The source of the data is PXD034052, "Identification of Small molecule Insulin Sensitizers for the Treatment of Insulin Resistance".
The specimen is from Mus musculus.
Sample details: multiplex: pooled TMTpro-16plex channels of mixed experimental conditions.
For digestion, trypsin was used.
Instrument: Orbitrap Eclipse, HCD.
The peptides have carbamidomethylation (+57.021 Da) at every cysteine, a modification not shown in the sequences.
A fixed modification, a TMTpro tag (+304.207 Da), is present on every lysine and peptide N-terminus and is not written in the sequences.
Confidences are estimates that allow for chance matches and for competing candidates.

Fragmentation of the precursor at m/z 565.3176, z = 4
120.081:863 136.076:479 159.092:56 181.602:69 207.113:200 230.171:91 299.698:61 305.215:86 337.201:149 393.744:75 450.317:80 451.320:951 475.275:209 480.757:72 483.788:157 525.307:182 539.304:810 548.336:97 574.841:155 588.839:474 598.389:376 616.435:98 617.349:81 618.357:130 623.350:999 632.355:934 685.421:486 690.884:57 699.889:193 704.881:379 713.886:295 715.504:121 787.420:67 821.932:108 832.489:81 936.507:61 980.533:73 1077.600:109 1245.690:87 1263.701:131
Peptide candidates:
1) RPDIYQVSYFSFK	high, 99%
Modifications: only the fixed ones
Chemical formula: C95[13C]14H162N20[15N]4O27
Monoisotopic mass: 2257.2392 Da
Error: +0.9 ppm
Peak annotations: 623.350 (b8-H2O++); 451.320 (y1); 632.355 (b8++); 120.081 (imm(F)); 539.304 (b6++); 685.421 (y3); 136.076 (imm(Y)); 588.839 (b7++); 704.881 (b9-H2O++); 598.389 (y2); 713.886 (b9++); 475.275 (b5++); 337.201 (b3++); 1263.701 (b8); 1077.600 (b6); 821.932 (b11-H2O++); 1245.690 (b8-H2O); 305.215 (intact tag); 832.489 (y4); 393.744 (b4++); 787.420 (b10++); 299.698 (y2++)